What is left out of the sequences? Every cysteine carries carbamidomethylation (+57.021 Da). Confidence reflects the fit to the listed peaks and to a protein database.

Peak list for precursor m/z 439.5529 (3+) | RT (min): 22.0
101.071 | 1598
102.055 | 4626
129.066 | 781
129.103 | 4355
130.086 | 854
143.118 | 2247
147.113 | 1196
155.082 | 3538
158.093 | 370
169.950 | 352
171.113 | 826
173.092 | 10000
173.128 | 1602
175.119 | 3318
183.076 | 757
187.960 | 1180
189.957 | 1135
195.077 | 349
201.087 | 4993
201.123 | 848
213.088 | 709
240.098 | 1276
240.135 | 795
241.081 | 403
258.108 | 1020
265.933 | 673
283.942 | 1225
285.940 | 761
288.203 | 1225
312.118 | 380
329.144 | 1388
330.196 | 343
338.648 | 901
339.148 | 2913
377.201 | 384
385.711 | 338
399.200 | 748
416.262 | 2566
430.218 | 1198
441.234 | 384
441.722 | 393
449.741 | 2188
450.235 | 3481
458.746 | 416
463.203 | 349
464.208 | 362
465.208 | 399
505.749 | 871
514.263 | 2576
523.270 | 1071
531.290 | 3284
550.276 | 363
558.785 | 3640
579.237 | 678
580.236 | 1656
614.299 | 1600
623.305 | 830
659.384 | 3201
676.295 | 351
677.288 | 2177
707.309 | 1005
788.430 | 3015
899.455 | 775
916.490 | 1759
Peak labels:
- 175.12: y1 +R
- 288.20: y2 +L
- 416.26: y3 +Q
- 531.29: y4 +D
- 659.38: y5 +K
- 330.20: y5++
- 788.43: y6 +E
- 916.49: y7 +Q
- 458.75: y7++
- 523.27: y8++ +E
- 558.79: y9++ +A
- 623.31: y10++ +E
- 201.09: b2 +AE
- 158.09: y1-NH3
- 514.26: y4-NH3
- 385.71: y6-H2O++
- 899.46: y7-NH3
- 449.74: y7-H2O++
- 450.24: y7-NH3++
- 550.28: y9-NH3++
- 614.30: y10-H2O++
- 183.08: b2-H2O
- 173.09: a2
- 240.10: internal EQ-H2O
- 258.11: internal EQ
- 329.14: internal AEQ
- 101.07: immonium Q
- 102.06: immonium E
Putative peptide: AEAEQEKDQLR
Confidence: firm
Other contenders: none
Mods: none; Elemental formula: C53H89N17O22; Intensity explained: 61%; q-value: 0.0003; Protein match: Optineurin (OPTN, Q96CV9); Precursor neutral mass: 1315.637 Da; Order not fixed by the main ion series: none

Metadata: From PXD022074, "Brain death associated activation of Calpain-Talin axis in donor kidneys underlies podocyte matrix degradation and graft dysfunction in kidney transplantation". Origin (species): Homo sapiens. The sample: run type: fraction series; material: kidney cortex biopsy, pooled; fraction: gel slice 10. Proteins were cut into peptides with trypsin. The instrument in this experiment was Q Exactive HF.